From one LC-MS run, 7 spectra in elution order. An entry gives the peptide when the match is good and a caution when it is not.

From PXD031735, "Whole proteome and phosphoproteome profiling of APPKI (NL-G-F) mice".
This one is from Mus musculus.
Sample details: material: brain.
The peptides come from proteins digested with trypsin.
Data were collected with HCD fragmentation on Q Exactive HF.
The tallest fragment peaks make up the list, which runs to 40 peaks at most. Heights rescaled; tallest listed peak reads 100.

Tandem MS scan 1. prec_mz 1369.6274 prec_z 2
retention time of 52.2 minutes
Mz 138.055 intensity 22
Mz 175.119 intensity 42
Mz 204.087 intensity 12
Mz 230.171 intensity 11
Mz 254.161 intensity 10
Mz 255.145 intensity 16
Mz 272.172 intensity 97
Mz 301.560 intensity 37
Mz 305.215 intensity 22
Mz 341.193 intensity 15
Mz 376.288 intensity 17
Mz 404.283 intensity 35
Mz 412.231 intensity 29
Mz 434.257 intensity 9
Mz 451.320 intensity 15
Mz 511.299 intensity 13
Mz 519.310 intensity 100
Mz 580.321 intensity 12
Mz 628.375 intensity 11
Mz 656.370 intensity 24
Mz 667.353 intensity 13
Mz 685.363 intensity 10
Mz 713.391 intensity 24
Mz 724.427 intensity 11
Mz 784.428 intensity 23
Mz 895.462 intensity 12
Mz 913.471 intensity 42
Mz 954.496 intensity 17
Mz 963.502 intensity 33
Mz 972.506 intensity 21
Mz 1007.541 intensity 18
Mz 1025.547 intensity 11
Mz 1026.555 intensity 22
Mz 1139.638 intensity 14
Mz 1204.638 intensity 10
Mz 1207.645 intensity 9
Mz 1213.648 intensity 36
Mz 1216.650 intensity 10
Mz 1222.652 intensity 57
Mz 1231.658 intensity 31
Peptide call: [TMTpro]-VDHGAEIIT[Phospho]QS[Phospho]PSRSSVAS[Phospho]PR - toss-up, 60% / [TMTpro]-VDHGAEIITQS[Phospho]PS[Phospho]RSSVAS[Phospho]PR - long shot, 15%
Measured neutral mass: 2737.240 Da
Explained peaks (best match):
Mz 138.055 intensity 22 ann unassigned
Mz 175.119 intensity 42 ann y1
Mz 204.087 intensity 12 ann unassigned
Mz 230.171 intensity 11 ann unassigned
Mz 254.161 intensity 10 ann y2-H2O
Mz 255.145 intensity 16 ann y2-NH3
Mz 272.172 intensity 97 ann y2
Mz 301.560 intensity 37 ann unassigned
Mz 305.215 intensity 22 ann intact tag
Mz 341.193 intensity 15 ann y3-H3PO4
Mz 376.288 intensity 17 ann a1
Mz 404.283 intensity 35 ann b1
Mz 412.231 intensity 29 ann y4-H3PO4
Mz 434.257 intensity 9 ann unassigned
Mz 451.320 intensity 15 ann unassigned
Mz 511.299 intensity 13 ann y5-H3PO4
Mz 519.310 intensity 100 ann b2
Mz 580.321 intensity 12 ann unassigned
Mz 628.375 intensity 11 ann a3
Mz 656.370 intensity 24 ann b3
Mz 667.353 intensity 13 ann unassigned
Mz 685.363 intensity 10 ann y7-H3PO4
Mz 713.391 intensity 24 ann b4
Mz 724.427 intensity 11 ann unassigned
Mz 784.428 intensity 23 ann b5
Mz 895.462 intensity 12 ann b6-H2O
Mz 913.471 intensity 42 ann b6
Mz 954.496 intensity 17 ann unassigned
Mz 963.502 intensity 33 ann unassigned
Mz 972.506 intensity 21 ann unassigned
Mz 1007.541 intensity 18 ann unassigned
Mz 1025.547 intensity 11 ann y10-H3PO4
Mz 1026.555 intensity 22 ann b7
Mz 1139.638 intensity 14 ann b8
Mz 1204.638 intensity 10 ann unassigned
Mz 1207.645 intensity 9 ann unassigned
Mz 1213.648 intensity 36 ann unassigned
Mz 1216.650 intensity 10 ann unassigned
Mz 1222.652 intensity 57 ann unassigned
Mz 1231.658 intensity 31 ann unassigned

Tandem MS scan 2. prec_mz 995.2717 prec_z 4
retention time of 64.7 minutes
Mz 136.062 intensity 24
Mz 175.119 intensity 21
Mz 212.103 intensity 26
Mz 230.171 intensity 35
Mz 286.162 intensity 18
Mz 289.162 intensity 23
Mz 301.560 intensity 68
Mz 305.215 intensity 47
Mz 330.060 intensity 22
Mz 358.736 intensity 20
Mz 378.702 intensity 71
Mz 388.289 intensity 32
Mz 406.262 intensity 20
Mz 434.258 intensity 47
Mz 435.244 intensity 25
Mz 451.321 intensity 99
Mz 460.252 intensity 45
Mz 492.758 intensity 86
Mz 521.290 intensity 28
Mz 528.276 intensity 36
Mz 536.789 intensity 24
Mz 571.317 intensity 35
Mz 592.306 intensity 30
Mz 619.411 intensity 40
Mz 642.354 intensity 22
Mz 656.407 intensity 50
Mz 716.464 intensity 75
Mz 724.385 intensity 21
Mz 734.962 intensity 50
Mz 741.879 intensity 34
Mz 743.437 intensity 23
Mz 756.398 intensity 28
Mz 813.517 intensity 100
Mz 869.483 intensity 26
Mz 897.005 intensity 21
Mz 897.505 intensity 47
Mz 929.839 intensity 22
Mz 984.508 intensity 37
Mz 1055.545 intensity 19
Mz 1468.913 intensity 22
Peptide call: [TMTpro]-EHANIDAQSGSQAPNPSTTISPGK[TMTpro]S[Phospho]PPPAK[TMTpro] isolated at M+1 - very likely, 90%
Formula: C150[13C]21H278N41[15N]6O58P; Bond coverage: 12 of 29; Source protein: NAD-dependent protein deacetylase sirtuin-2 (Sirt2, Q8VDQ8); Measured neutral mass: 3977.058 Da (M+1 peak)
Explained peaks:
Mz 136.062 intensity 24 ann unassigned
Mz 175.119 intensity 21 ann unassigned
Mz 212.103 intensity 26 ann int(PN)
Mz 230.171 intensity 35 ann unassigned
Mz 286.162 intensity 18 ann b2++
Mz 289.162 intensity 23 ann unassigned
Mz 301.560 intensity 68 ann unassigned
Mz 305.215 intensity 47 ann intact tag
Mz 330.060 intensity 22 ann unassigned
Mz 358.736 intensity 20 ann y4++
Mz 378.702 intensity 71 ann b4++
Mz 388.289 intensity 32 ann unassigned
Mz 406.262 intensity 20 ann a1
Mz 434.258 intensity 47 ann b1
Mz 435.244 intensity 25 ann b5++
Mz 451.321 intensity 99 ann y1
Mz 460.252 intensity 45 ann unassigned
Mz 492.758 intensity 86 ann b6++
Mz 521.290 intensity 28 ann unassigned
Mz 528.276 intensity 36 ann b7++
Mz 536.789 intensity 24 ann unassigned
Mz 571.317 intensity 35 ann b2
Mz 592.306 intensity 30 ann b8++
Mz 619.411 intensity 40 ann y3
Mz 642.354 intensity 22 ann b3
Mz 656.407 intensity 50 ann unassigned
Mz 716.464 intensity 75 ann y4
Mz 724.385 intensity 21 ann unassigned
Mz 734.962 intensity 50 ann y9-H3PO4++
Mz 741.879 intensity 34 ann unassigned
Mz 743.437 intensity 23 ann unassigned
Mz 756.398 intensity 28 ann b4
Mz 813.517 intensity 100 ann y5
Mz 869.483 intensity 26 ann b5
Mz 897.005 intensity 21 ann unassigned
Mz 897.505 intensity 47 ann unassigned
Mz 929.839 intensity 22 ann unassigned
Mz 984.508 intensity 37 ann b6
Mz 1055.545 intensity 19 ann b7
Mz 1468.913 intensity 22 ann y9-H3PO4

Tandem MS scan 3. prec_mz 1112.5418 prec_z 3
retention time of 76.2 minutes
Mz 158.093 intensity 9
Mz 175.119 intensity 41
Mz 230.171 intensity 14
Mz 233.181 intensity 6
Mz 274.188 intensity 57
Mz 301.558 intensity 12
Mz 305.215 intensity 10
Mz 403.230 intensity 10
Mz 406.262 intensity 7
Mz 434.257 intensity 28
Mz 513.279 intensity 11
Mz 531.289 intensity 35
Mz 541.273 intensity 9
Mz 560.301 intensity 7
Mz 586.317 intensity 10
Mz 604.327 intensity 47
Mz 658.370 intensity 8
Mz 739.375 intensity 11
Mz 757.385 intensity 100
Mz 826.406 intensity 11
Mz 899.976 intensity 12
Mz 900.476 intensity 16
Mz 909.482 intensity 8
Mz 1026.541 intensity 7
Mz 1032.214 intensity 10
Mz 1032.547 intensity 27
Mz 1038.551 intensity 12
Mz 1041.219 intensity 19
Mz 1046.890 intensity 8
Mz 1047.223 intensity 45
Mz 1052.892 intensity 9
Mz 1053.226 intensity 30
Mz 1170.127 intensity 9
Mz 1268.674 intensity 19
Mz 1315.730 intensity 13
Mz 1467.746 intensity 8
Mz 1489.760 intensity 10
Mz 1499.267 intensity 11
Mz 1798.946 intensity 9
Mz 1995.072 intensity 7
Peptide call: [TMTpro]-ETS[Phospho]PTRGEPVPAWEGK[TMTpro]S[Phospho]PEQEVR isolated at M+1 - likely, 80% / [TMTpro]-ET[Phospho]SPTRGEPVPAWEGK[TMTpro]S[Phospho]PEQEVR isolated at M+1 - long shot, 15% / [TMTpro]-ETSPT[Phospho]RGEPVPAWEGK[TMTpro]S[Phospho]PEQEVR isolated at M+1 - long shot, 5%
Source protein: Microtubule-associated protein 1A (Map1a, Q9QYR6); Measured neutral mass: 3334.604 Da (M+1 peak)
Explained peaks (best match):
Mz 158.093 intensity 9 ann y1-NH3
Mz 175.119 intensity 41 ann y1
Mz 230.171 intensity 14 ann unassigned
Mz 233.181 intensity 6 ann unassigned
Mz 274.188 intensity 57 ann y2
Mz 301.558 intensity 12 ann unassigned
Mz 305.215 intensity 10 ann intact tag
Mz 403.230 intensity 10 ann y3
Mz 406.262 intensity 7 ann a1
Mz 434.257 intensity 28 ann b1
Mz 513.279 intensity 11 ann y4-H2O
Mz 531.289 intensity 35 ann y4
Mz 541.273 intensity 9 ann int(PTRGE)
Mz 560.301 intensity 7 ann unassigned
Mz 586.317 intensity 10 ann unassigned
Mz 604.327 intensity 47 ann b3-H3PO4
Mz 658.370 intensity 8 ann y9-H3PO4++
Mz 739.375 intensity 11 ann y6-H2O
Mz 757.385 intensity 100 ann y6
Mz 826.406 intensity 11 ann y7-H3PO4
Mz 899.976 intensity 12 ann y13-H3PO4++
Mz 900.476 intensity 16 ann y13-H3PO4++ isotope
Mz 909.482 intensity 8 ann unassigned
Mz 1026.541 intensity 7 ann unassigned
Mz 1032.214 intensity 10 ann unassigned
Mz 1032.547 intensity 27 ann unassigned
Mz 1038.551 intensity 12 ann unassigned
Mz 1041.219 intensity 19 ann unassigned
Mz 1046.890 intensity 8 ann unassigned
Mz 1047.223 intensity 45 ann unassigned
Mz 1052.892 intensity 9 ann unassigned
Mz 1053.226 intensity 30 ann unassigned
Mz 1170.127 intensity 9 ann unassigned
Mz 1268.674 intensity 19 ann unassigned
Mz 1315.730 intensity 13 ann y9-H3PO4
Mz 1467.746 intensity 8 ann unassigned
Mz 1489.760 intensity 10 ann unassigned
Mz 1499.267 intensity 11 ann unassigned
Mz 1798.946 intensity 9 ann y13-H3PO4
Mz 1995.072 intensity 7 ann y15-H3PO4

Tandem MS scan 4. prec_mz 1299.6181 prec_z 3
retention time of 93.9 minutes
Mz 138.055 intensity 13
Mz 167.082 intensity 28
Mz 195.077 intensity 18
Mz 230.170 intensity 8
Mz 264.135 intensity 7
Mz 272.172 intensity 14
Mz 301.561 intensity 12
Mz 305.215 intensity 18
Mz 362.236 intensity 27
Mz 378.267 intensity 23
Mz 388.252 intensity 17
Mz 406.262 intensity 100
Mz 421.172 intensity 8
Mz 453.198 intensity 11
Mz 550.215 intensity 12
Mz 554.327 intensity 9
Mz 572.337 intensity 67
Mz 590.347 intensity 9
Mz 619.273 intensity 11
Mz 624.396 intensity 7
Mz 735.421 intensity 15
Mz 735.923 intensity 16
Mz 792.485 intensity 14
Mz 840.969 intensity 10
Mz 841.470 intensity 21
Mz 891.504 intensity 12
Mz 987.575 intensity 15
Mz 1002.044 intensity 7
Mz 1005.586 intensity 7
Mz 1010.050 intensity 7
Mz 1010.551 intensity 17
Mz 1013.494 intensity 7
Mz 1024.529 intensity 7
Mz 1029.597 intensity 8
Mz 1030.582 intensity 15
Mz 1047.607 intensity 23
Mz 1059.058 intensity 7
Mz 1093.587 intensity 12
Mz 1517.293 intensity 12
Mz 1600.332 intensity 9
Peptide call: [TMTpro]-TPS[Phospho]PPEEPSPLPS[Phospho]PTAS[Phospho]PNHTLAPASPAPVRPR - long shot, 30% / [TMTpro]-TPS[Phospho]PPEEPS[Phospho]PLPSPTAS[Phospho]PNHTLAPASPAPVRPR - long shot, 20% / [TMTpro]-TPSPPEEPS[Phospho]PLPS[Phospho]PTAS[Phospho]PNHTLAPASPAPVRPR - long shot, 10% / [TMTpro]-TPS[Phospho]PPEEPSPLPS[Phospho]PT[Phospho]ASPNHTLAPASPAPVRPR - long shot, 5%
Measured neutral mass: 3895.832 Da
Explained peaks (best match):
Mz 138.055 intensity 13 ann unassigned
Mz 167.082 intensity 28 ann unassigned
Mz 195.077 intensity 18 ann unassigned
Mz 230.170 intensity 8 ann unassigned
Mz 264.135 intensity 7 ann unassigned
Mz 272.172 intensity 14 ann y2
Mz 301.561 intensity 12 ann unassigned
Mz 305.215 intensity 18 ann intact tag
Mz 362.236 intensity 27 ann unassigned
Mz 378.267 intensity 23 ann a1
Mz 388.252 intensity 17 ann unassigned
Mz 406.262 intensity 100 ann b1
Mz 421.172 intensity 8 ann unassigned
Mz 453.198 intensity 11 ann int(PPEE)
Mz 550.215 intensity 12 ann unassigned
Mz 554.327 intensity 9 ann unassigned
Mz 572.337 intensity 67 ann b3-H3PO4
Mz 590.347 intensity 9 ann unassigned
Mz 619.273 intensity 11 ann unassigned
Mz 624.396 intensity 7 ann y5
Mz 735.421 intensity 15 ann y14++
Mz 735.923 intensity 16 ann y14++ isotope
Mz 792.485 intensity 14 ann y7
Mz 840.969 intensity 10 ann y16++
Mz 841.470 intensity 21 ann unassigned
Mz 891.504 intensity 12 ann unassigned
Mz 987.575 intensity 15 ann unassigned
Mz 1002.044 intensity 7 ann unassigned
Mz 1005.586 intensity 7 ann unassigned
Mz 1010.050 intensity 7 ann y20-H3PO4++
Mz 1010.551 intensity 17 ann unassigned
Mz 1013.494 intensity 7 ann unassigned
Mz 1024.529 intensity 7 ann b7-H3PO4
Mz 1029.597 intensity 8 ann y10-H2O
Mz 1030.582 intensity 15 ann y10-NH3
Mz 1047.607 intensity 23 ann y10
Mz 1059.058 intensity 7 ann unassigned
Mz 1093.587 intensity 12 ann unassigned
Mz 1517.293 intensity 12 ann unassigned
Mz 1600.332 intensity 9 ann unassigned

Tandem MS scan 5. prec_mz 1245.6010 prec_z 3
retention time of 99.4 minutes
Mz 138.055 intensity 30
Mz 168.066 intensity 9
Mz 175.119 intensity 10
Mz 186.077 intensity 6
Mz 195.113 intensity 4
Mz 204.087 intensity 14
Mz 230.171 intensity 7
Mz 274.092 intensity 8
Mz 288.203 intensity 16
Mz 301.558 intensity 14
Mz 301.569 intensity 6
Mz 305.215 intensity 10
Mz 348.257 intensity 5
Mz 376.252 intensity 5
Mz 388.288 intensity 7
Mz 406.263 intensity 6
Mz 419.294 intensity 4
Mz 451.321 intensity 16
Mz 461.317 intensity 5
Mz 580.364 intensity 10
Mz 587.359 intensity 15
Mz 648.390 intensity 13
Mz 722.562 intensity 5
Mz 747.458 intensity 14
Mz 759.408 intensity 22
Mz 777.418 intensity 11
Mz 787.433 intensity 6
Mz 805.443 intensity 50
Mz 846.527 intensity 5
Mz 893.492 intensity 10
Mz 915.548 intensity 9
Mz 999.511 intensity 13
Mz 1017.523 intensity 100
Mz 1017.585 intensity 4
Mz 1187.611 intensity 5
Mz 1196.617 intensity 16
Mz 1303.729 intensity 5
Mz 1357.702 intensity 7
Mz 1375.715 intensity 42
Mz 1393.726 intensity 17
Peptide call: [TMTpro]-TLEVVS[Phospho]PSQSVTGSAGHTPYYQS[Phospho]PTDEK[TMTpro] isolated at M+1 - long shot, 35% / [TMTpro]-TLEVVS[Phospho]PSQSVTGSAGHT[Phospho]PYYQSPTDEK[TMTpro] isolated at M+1 - long shot, 20% / [TMTpro]-TLEVVS[Phospho]PSQSVTGSAGHTPY[Phospho]YQSPTDEK[TMTpro] isolated at M+1 - long shot, 5%
Measured neutral mass: 3733.781 Da (M+1 peak)
Explained peaks (best match):
Mz 138.055 intensity 30 ann unassigned
Mz 168.066 intensity 9 ann unassigned
Mz 175.119 intensity 10 ann unassigned
Mz 186.077 intensity 6 ann unassigned
Mz 195.113 intensity 4 ann unassigned
Mz 204.087 intensity 14 ann unassigned
Mz 230.171 intensity 7 ann unassigned
Mz 274.092 intensity 8 ann unassigned
Mz 288.203 intensity 16 ann unassigned
Mz 301.558 intensity 14 ann unassigned
Mz 301.569 intensity 6 ann unassigned
Mz 305.215 intensity 10 ann intact tag
Mz 348.257 intensity 5 ann unassigned
Mz 376.252 intensity 5 ann unassigned
Mz 388.288 intensity 7 ann unassigned
Mz 406.263 intensity 6 ann b1
Mz 419.294 intensity 4 ann unassigned
Mz 451.321 intensity 16 ann y1
Mz 461.317 intensity 5 ann unassigned
Mz 580.364 intensity 10 ann y2
Mz 587.359 intensity 15 ann unassigned
Mz 648.390 intensity 13 ann b3
Mz 722.562 intensity 5 ann unassigned
Mz 747.458 intensity 14 ann b4
Mz 759.408 intensity 22 ann unassigned
Mz 777.418 intensity 11 ann unassigned
Mz 787.433 intensity 6 ann unassigned
Mz 805.443 intensity 50 ann unassigned
Mz 846.527 intensity 5 ann b5
Mz 893.492 intensity 10 ann y5
Mz 915.548 intensity 9 ann b6-H3PO4
Mz 999.511 intensity 13 ann unassigned
Mz 1017.523 intensity 100 ann unassigned
Mz 1017.585 intensity 4 ann unassigned
Mz 1187.611 intensity 5 ann unassigned
Mz 1196.617 intensity 16 ann unassigned
Mz 1303.729 intensity 5 ann unassigned
Mz 1357.702 intensity 7 ann unassigned
Mz 1375.715 intensity 42 ann unassigned
Mz 1393.726 intensity 17 ann unassigned

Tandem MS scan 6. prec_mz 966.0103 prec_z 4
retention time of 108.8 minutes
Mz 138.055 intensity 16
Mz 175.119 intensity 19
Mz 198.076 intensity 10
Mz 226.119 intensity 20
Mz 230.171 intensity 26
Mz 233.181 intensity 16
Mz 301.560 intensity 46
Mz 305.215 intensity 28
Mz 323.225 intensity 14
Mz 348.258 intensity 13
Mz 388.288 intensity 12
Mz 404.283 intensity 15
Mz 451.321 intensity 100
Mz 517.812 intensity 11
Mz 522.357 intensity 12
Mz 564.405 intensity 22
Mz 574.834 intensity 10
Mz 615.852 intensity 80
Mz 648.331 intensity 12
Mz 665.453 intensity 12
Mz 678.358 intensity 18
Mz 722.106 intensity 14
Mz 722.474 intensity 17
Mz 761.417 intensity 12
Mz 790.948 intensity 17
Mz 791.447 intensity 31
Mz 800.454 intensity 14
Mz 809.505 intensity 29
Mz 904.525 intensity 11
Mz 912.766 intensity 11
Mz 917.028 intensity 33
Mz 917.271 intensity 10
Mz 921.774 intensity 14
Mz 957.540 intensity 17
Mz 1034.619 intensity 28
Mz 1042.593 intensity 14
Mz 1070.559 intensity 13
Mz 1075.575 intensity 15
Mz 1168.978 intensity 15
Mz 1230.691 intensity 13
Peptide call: [TMTpro]-MNQLLSRT[Phospho]PALS[Phospho]PQRPLTTQQPQSGTLK[TMTpro] isolated at M+1 - likely, 80% / [TMTpro]-MNQLLS[Phospho]RTPALS[Phospho]PQRPLTTQQPQSGTLK[TMTpro] isolated at M+1 - long shot, 5%
Source protein: Synapsin-2 (Syn2, Q64332); Measured neutral mass: 3860.012 Da (M+1 peak)
Explained peaks (best match):
Mz 138.055 intensity 16 ann unassigned
Mz 175.119 intensity 19 ann unassigned
Mz 198.076 intensity 10 ann unassigned
Mz 226.119 intensity 20 ann int(PQ)
Mz 230.171 intensity 26 ann unassigned
Mz 233.181 intensity 16 ann unassigned
Mz 301.560 intensity 46 ann unassigned
Mz 305.215 intensity 28 ann intact tag
Mz 323.225 intensity 14 ann unassigned
Mz 348.258 intensity 13 ann unassigned
Mz 388.288 intensity 12 ann unassigned
Mz 404.283 intensity 15 ann unassigned
Mz 451.321 intensity 100 ann y1
Mz 517.812 intensity 11 ann y7++
Mz 522.357 intensity 12 ann unassigned
Mz 564.405 intensity 22 ann y2
Mz 574.834 intensity 10 ann unassigned
Mz 615.852 intensity 80 ann b8-H3PO4++
Mz 648.331 intensity 12 ann unassigned
Mz 665.453 intensity 12 ann y3
Mz 678.358 intensity 18 ann b3
Mz 722.106 intensity 14 ann unassigned
Mz 722.474 intensity 17 ann y4
Mz 761.417 intensity 12 ann unassigned
Mz 790.948 intensity 17 ann unassigned
Mz 791.447 intensity 31 ann b4
Mz 800.454 intensity 14 ann unassigned
Mz 809.505 intensity 29 ann y5
Mz 904.525 intensity 11 ann b5
Mz 912.766 intensity 11 ann unassigned
Mz 917.028 intensity 33 ann unassigned
Mz 917.271 intensity 10 ann unassigned
Mz 921.774 intensity 14 ann unassigned
Mz 957.540 intensity 17 ann unassigned
Mz 1034.619 intensity 28 ann y7
Mz 1042.593 intensity 14 ann y16++
Mz 1070.559 intensity 13 ann unassigned
Mz 1075.575 intensity 15 ann unassigned
Mz 1168.978 intensity 15 ann unassigned
Mz 1230.691 intensity 13 ann b8-H3PO4

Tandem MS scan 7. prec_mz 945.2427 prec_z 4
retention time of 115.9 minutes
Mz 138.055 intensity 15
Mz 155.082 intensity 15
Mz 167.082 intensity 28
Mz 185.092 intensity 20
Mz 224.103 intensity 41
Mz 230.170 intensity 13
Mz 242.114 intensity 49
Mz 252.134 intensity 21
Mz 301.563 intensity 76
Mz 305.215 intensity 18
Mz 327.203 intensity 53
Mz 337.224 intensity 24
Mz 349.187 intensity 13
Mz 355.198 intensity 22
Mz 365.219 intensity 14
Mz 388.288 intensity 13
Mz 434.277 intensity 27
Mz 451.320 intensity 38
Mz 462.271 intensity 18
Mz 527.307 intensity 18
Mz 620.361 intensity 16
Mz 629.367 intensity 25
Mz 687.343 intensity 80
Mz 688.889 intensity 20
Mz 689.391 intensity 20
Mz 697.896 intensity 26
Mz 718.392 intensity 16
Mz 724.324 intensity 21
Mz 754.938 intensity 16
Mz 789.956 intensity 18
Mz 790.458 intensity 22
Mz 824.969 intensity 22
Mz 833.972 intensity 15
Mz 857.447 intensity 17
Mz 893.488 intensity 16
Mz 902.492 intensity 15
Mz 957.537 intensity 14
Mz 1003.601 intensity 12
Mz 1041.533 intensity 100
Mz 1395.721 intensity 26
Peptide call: [TMTpro]-RLNNLSPASHLASSS[Phospho]PPPGLPSGLPSGLPSGSPSR isolated at M+2 - long shot, 30% / [TMTpro]-RLNNLS[Phospho]PASHLASSSPPPGLPSGLPSGLPSGSPSR isolated at M+2 - long shot, 10% / [TMTpro]-RLNNLSPASHLASS[Phospho]SPPPGLPSGLPSGLPSGSPSR isolated at M+2 - long shot, 10% / [TMTpro]-RLNNLSPASHLAS[Phospho]SSPPPGLPSGLPSGLPSGSPSR isolated at M+2 - long shot, 5%
Measured neutral mass: 3776.942 Da (M+2 peak)
Explained peaks (best match):
Mz 138.055 intensity 15 ann unassigned
Mz 155.082 intensity 15 ann unassigned
Mz 167.082 intensity 28 ann unassigned
Mz 185.092 intensity 20 ann unassigned
Mz 224.103 intensity 41 ann int(PSG-H2O)
Mz 230.170 intensity 13 ann unassigned
Mz 242.114 intensity 49 ann int(PSG)
Mz 252.134 intensity 21 ann y5++
Mz 301.563 intensity 76 ann unassigned
Mz 305.215 intensity 18 ann intact tag
Mz 327.203 intensity 53 ann unassigned
Mz 337.224 intensity 24 ann unassigned
Mz 349.187 intensity 13 ann int(PPPG)
Mz 355.198 intensity 22 ann int(GLPS)
Mz 365.219 intensity 14 ann int(PPGL)
Mz 388.288 intensity 13 ann unassigned
Mz 434.277 intensity 27 ann unassigned
Mz 451.320 intensity 38 ann unassigned
Mz 462.271 intensity 18 ann int(PPPGL)
Mz 527.307 intensity 18 ann unassigned
Mz 620.361 intensity 16 ann b9-H2O++
Mz 629.367 intensity 25 ann b9++
Mz 687.343 intensity 80 ann y7
Mz 688.889 intensity 20 ann b10-H2O++
Mz 689.391 intensity 20 ann b10-H2O++ isotope
Mz 697.896 intensity 26 ann b10++
Mz 718.392 intensity 16 ann unassigned
Mz 724.324 intensity 21 ann unassigned
Mz 754.938 intensity 16 ann unassigned
Mz 789.956 intensity 18 ann b12++
Mz 790.458 intensity 22 ann b12++ isotope
Mz 824.969 intensity 22 ann unassigned
Mz 833.972 intensity 15 ann unassigned
Mz 857.447 intensity 17 ann y9
Mz 893.488 intensity 16 ann unassigned
Mz 902.492 intensity 15 ann unassigned
Mz 957.537 intensity 14 ann unassigned
Mz 1003.601 intensity 12 ann unassigned
Mz 1041.533 intensity 100 ann y11
Mz 1395.721 intensity 26 ann y15